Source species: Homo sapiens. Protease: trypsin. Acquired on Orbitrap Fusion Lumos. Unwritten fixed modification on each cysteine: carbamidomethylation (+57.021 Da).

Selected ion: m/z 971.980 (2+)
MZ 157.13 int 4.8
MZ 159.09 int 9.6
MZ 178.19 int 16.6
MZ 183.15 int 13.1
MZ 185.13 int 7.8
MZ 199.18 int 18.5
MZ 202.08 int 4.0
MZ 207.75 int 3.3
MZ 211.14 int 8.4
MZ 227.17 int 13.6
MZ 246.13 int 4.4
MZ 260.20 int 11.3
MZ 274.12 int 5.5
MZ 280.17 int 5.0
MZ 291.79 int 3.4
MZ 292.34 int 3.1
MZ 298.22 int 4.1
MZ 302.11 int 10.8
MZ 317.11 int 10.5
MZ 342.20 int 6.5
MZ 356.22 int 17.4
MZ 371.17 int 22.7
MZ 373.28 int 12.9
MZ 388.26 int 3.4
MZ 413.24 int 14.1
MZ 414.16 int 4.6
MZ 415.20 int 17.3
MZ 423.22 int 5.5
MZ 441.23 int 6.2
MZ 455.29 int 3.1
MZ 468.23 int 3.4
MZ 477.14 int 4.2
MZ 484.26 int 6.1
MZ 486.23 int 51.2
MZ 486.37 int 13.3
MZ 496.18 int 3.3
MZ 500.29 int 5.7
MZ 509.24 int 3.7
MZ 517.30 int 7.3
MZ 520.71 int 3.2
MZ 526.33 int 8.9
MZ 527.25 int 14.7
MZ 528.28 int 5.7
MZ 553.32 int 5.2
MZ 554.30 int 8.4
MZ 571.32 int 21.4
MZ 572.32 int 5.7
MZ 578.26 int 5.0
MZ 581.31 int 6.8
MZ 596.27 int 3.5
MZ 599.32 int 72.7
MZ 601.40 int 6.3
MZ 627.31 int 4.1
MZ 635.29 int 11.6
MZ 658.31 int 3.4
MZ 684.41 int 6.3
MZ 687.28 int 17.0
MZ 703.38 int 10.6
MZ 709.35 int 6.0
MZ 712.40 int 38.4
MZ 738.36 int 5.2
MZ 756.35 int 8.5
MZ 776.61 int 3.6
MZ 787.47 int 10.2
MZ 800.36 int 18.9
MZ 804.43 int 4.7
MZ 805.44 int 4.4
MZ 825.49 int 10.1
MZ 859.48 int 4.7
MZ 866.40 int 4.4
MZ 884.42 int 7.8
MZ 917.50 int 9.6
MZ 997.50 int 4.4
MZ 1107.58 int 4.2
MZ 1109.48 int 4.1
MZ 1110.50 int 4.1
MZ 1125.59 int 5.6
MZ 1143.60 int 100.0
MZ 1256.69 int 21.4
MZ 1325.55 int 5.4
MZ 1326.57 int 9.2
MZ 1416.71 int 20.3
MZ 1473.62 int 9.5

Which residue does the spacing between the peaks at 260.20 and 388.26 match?
The difference is 128.06, which corresponds to glutamine (Q), residue mass 128.06.

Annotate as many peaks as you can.
y2 = 260.20; y3 = 388.26; y4 = 517.30; y5 = 703.38; y6 = 804.43; y7 = 917.50; y9 = 1143.60; y10 = 1256.69; y11 = 1416.71; b3 = 202.08; b4 = 317.11; b5 = 414.16; b6 = 527.25; b7 = 687.28; b8 = 800.36; y9-H2O = 1125.59; b6-H2O = 509.24; PLC internal = 371.17; PELT internal = 441.23; PLCI internal = 484.26; PLCIP internal = 581.31; PELTW internal = 627.31; PELTWE internal = 756.35; Imm-W = 159.09

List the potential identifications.
SGGDPLCIPELTWEQLK
Confidence: secure

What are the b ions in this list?
b3, b4, b5, b6, b7 and b8.

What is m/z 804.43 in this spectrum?
m/z 804.43 is y6: the last 6 residues (TWEQLK), charge 1+.

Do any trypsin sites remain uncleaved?
Missed cleavages: none.

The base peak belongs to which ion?
The peak at m/z 1143.60 is assigned to y9, which represents the last 9 residues (PELTWEQLK), charge 1+.